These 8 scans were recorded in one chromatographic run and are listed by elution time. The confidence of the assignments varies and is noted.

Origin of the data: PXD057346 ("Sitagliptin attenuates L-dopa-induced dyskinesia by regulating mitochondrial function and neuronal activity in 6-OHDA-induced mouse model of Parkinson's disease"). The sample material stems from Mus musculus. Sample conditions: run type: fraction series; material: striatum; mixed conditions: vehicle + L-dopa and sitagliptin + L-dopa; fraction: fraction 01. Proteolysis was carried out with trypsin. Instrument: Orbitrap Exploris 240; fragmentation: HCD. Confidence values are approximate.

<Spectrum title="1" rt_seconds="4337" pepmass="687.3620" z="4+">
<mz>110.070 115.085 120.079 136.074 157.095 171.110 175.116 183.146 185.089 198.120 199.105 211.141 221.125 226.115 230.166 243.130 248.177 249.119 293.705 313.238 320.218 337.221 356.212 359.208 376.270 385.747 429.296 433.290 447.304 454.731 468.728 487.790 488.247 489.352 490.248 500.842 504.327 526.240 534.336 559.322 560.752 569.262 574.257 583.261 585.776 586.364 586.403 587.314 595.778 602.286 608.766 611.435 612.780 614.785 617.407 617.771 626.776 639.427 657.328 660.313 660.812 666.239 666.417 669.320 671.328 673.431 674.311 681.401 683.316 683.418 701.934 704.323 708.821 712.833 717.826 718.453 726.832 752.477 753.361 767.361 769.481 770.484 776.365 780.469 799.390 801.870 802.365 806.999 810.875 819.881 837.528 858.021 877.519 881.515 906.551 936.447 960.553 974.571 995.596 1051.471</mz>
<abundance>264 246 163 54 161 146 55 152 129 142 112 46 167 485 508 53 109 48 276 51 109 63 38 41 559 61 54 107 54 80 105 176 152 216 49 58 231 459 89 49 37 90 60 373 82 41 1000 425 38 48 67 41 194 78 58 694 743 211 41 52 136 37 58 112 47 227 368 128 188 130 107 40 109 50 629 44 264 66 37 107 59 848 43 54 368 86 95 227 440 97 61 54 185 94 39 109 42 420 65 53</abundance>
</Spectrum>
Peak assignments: y1 (376.270) | y2 (489.352) | y3 (586.403) | y3²⁺ (293.705) | y4 (673.431) | y4²⁺ (337.221) | y5 (770.484) | y5²⁺ (385.747) | y7 (995.596) | b1 (359.208) | b2 (488.247) | b3 (587.314) | b5 (799.390) | b6 (936.447) | b6²⁺ (468.728) | b7 (1051.471) | b7²⁺ (526.240) | b8²⁺ (583.261) | b9²⁺ (626.776) | b10²⁺ (683.316) | b11²⁺ (726.832) | b12²⁺ (776.365) | b13²⁺ (819.881) | y5-H2O (752.477) | y6-NH3 (881.515) | b8-H2O²⁺ (574.257) | b9-H2O²⁺ (617.771) | b10-H2O²⁺ (674.311) | b11-H2O²⁺ (717.826) | b12-H2O²⁺ (767.361) | b13-H2O²⁺ (810.875) | a3 (559.322) | int. PS-CO (157.095) | int. IP-CO (183.146) | int. PS (185.089) | int. PQ-CO (198.120) | int. IP (211.141) | int. PQ (226.115) | int. PDHDNS (666.239) | Imm-H (110.070) | whole tag (230.166)
Best hit: (+229.16)-EEVPDHDNSLSVSIPQPSPLK(+229.16)
P(correct): 99%
Molecular formula: C115[13C]8H198N28[15N]2O40; Error: -14.6 ppm; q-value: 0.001; Source protein: Aggrecan core protein (Acan, Q61282); Peptide ends: one end was not made by the enzyme

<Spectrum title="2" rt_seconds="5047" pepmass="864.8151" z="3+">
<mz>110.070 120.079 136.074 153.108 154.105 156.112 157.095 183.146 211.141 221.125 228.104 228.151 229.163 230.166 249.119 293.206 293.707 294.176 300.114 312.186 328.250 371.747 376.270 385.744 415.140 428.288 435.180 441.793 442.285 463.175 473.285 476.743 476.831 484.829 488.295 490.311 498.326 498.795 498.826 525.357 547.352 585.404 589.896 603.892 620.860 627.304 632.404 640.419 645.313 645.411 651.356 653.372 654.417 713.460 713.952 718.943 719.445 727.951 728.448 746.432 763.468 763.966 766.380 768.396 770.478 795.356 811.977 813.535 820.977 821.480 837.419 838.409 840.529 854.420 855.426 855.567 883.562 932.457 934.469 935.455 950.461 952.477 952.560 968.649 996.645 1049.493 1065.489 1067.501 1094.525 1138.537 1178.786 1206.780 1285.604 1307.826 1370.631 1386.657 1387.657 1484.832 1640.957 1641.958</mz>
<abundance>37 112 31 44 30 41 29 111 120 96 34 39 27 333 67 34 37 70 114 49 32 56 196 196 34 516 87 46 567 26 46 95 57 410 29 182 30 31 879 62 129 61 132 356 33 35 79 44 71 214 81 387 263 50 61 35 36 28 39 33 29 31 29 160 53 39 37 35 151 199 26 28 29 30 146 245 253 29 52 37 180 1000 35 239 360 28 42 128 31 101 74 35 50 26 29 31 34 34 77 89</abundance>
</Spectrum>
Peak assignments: no assignments
Best hit: no reliable match

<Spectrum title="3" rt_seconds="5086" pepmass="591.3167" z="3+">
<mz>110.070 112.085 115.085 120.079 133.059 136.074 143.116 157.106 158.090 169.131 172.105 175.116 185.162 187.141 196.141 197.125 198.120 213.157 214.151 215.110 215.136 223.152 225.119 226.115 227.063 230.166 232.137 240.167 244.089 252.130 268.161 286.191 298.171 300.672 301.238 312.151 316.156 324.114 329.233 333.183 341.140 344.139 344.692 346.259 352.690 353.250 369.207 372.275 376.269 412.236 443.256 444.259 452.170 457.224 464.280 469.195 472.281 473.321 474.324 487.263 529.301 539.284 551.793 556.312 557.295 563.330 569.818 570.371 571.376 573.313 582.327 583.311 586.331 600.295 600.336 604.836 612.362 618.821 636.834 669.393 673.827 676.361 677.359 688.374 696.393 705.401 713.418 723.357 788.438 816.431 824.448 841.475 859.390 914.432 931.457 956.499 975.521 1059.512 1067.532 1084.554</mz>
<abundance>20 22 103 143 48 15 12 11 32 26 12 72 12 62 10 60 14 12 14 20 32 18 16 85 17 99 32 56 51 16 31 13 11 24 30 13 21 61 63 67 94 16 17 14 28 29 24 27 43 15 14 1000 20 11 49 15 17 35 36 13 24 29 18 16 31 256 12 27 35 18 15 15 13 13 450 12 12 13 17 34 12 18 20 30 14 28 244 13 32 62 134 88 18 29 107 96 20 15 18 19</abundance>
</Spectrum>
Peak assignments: y1 (175.116) | y2 (232.137) | y3 (333.183) | y5 (529.301) | y6 (600.336) | y6²⁺ (300.672) | y7 (713.418) | y8 (841.475) | y9 (956.499) | y10 (1084.554) | b1 (329.233) | b2 (444.259) | b4 (688.374) | b5 (816.431) | b6 (931.457) | b7 (1059.512) | y1-H2O (157.106) | y1-NH3 (158.090) | y2-NH3 (215.110) | y3-NH3 (316.156) | y6-H2O (582.327) | y6-NH3 (583.311) | y7-NH3 (696.393) | y8-NH3 (824.448) | y8-H2O²⁺ (412.236) | y10-NH3 (1067.532) | b3-H2O (573.313) | b6-NH3 (914.432) | a1 (301.238) | a3 (563.330) | a5 (788.438) | int. T(-18.01)L-CO (169.131) | int. LT-CO (187.141) | int. T(-18.01)L (197.125) | int. PQ-CO (198.120) | int. LT (215.136) | int. PQ (226.115) | int. QD (244.089) | int. LAT(-18.01) (268.161) | int. T(-18.01)LT (298.171) | int. PQD (341.140) | int. AT(-18.01)LT (369.207) | int. PQDQ (469.195) | Imm-R-NH3 (112.085) | Imm-F (120.079) | whole tag (230.166)
Best hit: (+229.16)-VDFPQDQLAT(-18.01)LTGR
P(correct): 85%
Other candidates: other (15%)
Molecular formula: C76[13C]4H127N20[15N]O24; Error: -10.4 ppm; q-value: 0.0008; Source protein: Malate dehydrogenase, mitochondrial (Mdh2, P08249)

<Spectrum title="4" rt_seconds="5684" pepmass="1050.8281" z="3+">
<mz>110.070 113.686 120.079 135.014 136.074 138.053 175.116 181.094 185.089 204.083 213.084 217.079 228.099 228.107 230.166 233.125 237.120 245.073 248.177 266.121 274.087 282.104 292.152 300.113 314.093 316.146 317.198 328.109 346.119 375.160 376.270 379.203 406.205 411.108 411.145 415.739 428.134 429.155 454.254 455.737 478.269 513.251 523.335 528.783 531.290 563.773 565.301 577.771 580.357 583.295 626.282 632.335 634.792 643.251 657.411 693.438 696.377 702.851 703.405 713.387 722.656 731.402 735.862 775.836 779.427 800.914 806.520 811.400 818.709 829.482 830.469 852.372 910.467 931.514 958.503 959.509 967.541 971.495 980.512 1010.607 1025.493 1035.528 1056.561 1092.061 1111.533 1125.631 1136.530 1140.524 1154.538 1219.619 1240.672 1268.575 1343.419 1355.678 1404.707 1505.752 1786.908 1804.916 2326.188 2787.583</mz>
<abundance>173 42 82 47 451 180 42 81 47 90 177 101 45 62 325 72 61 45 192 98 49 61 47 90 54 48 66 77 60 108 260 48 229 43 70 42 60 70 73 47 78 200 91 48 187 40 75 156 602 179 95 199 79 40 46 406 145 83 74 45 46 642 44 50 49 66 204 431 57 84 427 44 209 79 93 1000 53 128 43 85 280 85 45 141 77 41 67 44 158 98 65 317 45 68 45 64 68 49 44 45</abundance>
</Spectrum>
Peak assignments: y1 (376.270) | y2 (523.335) | y3 (580.357) | y4 (693.438) | y5 (806.520) | y7 (1010.607) | y8 (1125.631) | y10 (1355.678) | b1 (317.198) | b2 (454.254) | b3 (583.295) | b3²⁺ (292.152) | b4 (696.377) | b5 (811.400) | b5²⁺ (406.205) | b6 (910.467) | b6²⁺ (455.737) | b7 (1025.493) | b7²⁺ (513.251) | b8 (1154.538) | b8²⁺ (577.771) | b9 (1268.575) | b9²⁺ (634.792) | b8-H2O (1136.530) | b9-NH3²⁺ (626.282) | b12-NH3²⁺ (775.836) | int. PDS-H2O (282.104) | int. PDS (300.113) | int. SEV (316.146) | int. PDSE (429.155) | int. PDSEVD (643.251) | Imm-H (110.070) | Imm-F (120.079) | whole tag (230.166)
Best hit: (+229.16)-SHELDVDENPDSEVDDN(+0.98)GFLLGFK(+229.16)
P(correct): 99%
Molecular formula: C132[13C]8H210N30[15N]2O50; Error: -14.5 ppm; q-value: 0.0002; Source protein: Trimethylguanosine synthase (Tgs1, Q923W1)

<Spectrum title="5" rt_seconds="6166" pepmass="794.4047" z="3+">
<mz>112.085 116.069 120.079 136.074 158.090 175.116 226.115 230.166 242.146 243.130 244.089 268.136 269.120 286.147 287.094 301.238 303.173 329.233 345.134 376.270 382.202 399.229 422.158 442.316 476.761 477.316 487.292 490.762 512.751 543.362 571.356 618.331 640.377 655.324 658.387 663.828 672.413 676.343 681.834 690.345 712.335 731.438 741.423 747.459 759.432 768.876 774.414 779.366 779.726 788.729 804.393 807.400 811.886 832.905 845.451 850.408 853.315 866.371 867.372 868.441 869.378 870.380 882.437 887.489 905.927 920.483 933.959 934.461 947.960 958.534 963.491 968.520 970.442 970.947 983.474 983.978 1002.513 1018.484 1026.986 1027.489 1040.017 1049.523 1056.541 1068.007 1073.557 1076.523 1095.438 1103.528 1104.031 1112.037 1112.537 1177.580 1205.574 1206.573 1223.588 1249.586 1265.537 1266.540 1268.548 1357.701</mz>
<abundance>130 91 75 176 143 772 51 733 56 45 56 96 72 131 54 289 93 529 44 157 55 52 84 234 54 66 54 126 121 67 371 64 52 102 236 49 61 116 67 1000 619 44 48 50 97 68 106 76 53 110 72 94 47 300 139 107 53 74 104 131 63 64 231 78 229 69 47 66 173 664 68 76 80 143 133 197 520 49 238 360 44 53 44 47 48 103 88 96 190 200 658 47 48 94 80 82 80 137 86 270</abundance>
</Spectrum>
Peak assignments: y1 (175.116) | y2 (303.173) | y4 (487.292) | y5 (618.331) | y7 (774.414) | y8 (845.451) | y9 (958.534) | y10 (1073.557) | y13 (1357.701) | y15²⁺ (811.886) | y17²⁺ (905.927) | y18²⁺ (970.442) | y19²⁺ (1026.986) | b1 (329.233) | b2 (442.316) | b3 (571.356) | b4 (658.387) | b5 (759.432) | b6 (887.489) | y1-NH3 (158.090) | y2-NH3 (286.147) | y3-NH3 (399.229) | y10-NH3 (1056.541) | b4-H2O (640.377) | b5-H2O (741.423) | b9-NH3 (1177.580) | a1 (301.238) | a3 (543.362) | a5 (731.438) | p-NH3³⁺ (788.729) | int. LAG (242.146) | int. GND (287.094) | int. D(+21.98)LGN (422.158) | Imm-R-NH3 (112.085) | whole tag (230.166) | y18²⁺ iso1 (970.947) | y19²⁺ iso1 (1027.489)
Best hit: (+229.16)-VIESTQDLGNDLAGVMALQR with a sodium ion in place of a proton (+21.982 Da); the site is not settled
P(correct): 90%
Source protein: Spectrin beta chain, non-erythrocytic 1 (Sptbn1, Q62261)

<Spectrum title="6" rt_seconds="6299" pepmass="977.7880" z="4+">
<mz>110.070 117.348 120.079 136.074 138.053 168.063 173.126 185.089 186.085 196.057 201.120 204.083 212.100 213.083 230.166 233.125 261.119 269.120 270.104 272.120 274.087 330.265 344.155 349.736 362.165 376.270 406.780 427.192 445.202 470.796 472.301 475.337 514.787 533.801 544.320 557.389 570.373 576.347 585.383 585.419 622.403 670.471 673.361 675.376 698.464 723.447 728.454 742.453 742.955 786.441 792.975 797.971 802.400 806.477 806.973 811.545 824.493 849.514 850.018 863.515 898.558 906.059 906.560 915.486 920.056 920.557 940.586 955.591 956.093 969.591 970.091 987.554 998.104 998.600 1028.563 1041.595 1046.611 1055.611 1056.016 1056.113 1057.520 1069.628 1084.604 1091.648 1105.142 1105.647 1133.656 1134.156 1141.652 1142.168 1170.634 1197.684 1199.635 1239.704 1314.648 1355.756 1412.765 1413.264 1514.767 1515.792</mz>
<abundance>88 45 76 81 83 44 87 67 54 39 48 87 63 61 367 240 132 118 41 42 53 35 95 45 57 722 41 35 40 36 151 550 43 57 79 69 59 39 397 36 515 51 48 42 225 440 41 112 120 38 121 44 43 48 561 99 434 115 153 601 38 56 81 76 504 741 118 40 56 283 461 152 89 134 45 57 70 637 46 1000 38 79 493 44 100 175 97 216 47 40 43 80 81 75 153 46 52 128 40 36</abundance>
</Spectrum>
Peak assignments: y1 (376.270) | y2 (475.337) | y3 (622.403) | y4 (723.447) | y5 (824.493) | y6 (987.554) | y7 (1084.604) | y8 (1199.635) | y9 (1314.648) | y11 (1514.767) | b2 (472.301) | b3 (585.383) | b4 (698.464) | b4²⁺ (349.736) | b5 (811.545) | b6 (940.586) | b6²⁺ (470.796) | b7 (1069.628) | b9²⁺ (742.453) | b10²⁺ (806.973) | b11²⁺ (863.515) | b12²⁺ (920.056) | b13²⁺ (969.591) | b14²⁺ (998.104) | b15²⁺ (1055.611) | b16²⁺ (1105.142) | b17²⁺ (1133.656) | b18²⁺ (1197.684) | b22²⁺ (1412.765) | y5-H2O (806.477) | y7-H2O²⁺ (533.801) | b10-H2O²⁺ (797.971) | b15-H2O²⁺ (1046.611) | b19-NH3²⁺ (1239.704) | a1 (330.265) | a3 (557.389) | a4 (670.471) | int. TV-CO (173.126) | int. DP-CO (185.089) | int. GQ (186.085) | int. TV (201.120) | int. DP (213.083) | int. PY-CO (233.125) | int. PY (261.119) | int. VGD (272.120) | int. PYT-H2O (344.155) | int. PYT (362.165) | int. EGK(+229.16) (544.320) | int. EEGK(+229.16) (673.361) | Imm-F (120.079) | Imm-Y (136.074) | whole tag (230.166) | b9²⁺ iso1 (742.955) | b12²⁺ iso1 (920.557) | b13²⁺ iso1 (970.091) | b14²⁺ iso1 (998.600) | b15²⁺ iso1 (1056.113) | b16²⁺ iso1 (1105.647) | b17²⁺ iso1 (1134.156) | b22²⁺ iso1 (1413.264)
Best hit: (+229.16)-KNIILEEGK(+229.16)EILVGDVGQTVDDPYTTFVK(+229.16)
P(correct): 80%
Other candidates: K(+229.16)NIILEEGK(+229.16)EILVGDVGQTVDDPYTTFVK(+229.16) (20%)
The doubt is over which residue is modified.
Source protein: Cofilin-1 (Cfl1, P18760)

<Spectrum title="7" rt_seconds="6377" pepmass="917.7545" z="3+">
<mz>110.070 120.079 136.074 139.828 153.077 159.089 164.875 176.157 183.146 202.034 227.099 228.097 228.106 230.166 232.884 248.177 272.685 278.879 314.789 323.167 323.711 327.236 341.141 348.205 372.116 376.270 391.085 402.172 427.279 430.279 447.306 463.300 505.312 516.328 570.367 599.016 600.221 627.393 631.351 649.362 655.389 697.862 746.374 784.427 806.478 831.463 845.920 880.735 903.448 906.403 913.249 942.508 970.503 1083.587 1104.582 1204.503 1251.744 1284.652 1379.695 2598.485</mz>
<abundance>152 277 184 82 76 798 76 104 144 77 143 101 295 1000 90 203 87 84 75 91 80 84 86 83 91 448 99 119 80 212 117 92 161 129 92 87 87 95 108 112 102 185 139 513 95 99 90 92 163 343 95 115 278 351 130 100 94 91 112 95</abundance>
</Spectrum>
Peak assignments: no assignments
Best hit: no confident match

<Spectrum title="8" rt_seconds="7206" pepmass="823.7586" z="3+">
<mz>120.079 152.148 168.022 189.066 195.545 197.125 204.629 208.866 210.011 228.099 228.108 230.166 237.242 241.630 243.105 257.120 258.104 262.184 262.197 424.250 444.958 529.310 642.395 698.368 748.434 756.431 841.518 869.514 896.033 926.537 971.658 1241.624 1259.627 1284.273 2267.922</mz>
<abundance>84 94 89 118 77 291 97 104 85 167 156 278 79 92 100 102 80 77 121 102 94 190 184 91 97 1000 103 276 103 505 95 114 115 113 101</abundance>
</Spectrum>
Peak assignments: y6 (698.368) | b3 (529.310) | b4 (642.395) | b5 (756.431) | b6 (869.514) | b7 (926.537) | b10 (1259.627) | y2-H2O (257.120) | y2-NH3 (258.104) | b10-H2O (1241.624) | a6 (841.518) | int. GM (189.066) | int. VP (197.125) | int. NQ (243.105) | int. PVLN (424.250) | whole tag (230.166)
Best hit: (+229.16)-LGELNIGMDSLGNEVPVLNQQ
P(correct): 90%
Molecular formula: C103[13C]4H178N27[15N]O36S; Error: -9.9 ppm; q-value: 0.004; Source protein: WD repeat-containing protein 47 (Wdr47, Q8CGF6); Peptide ends: one end was not made by the enzyme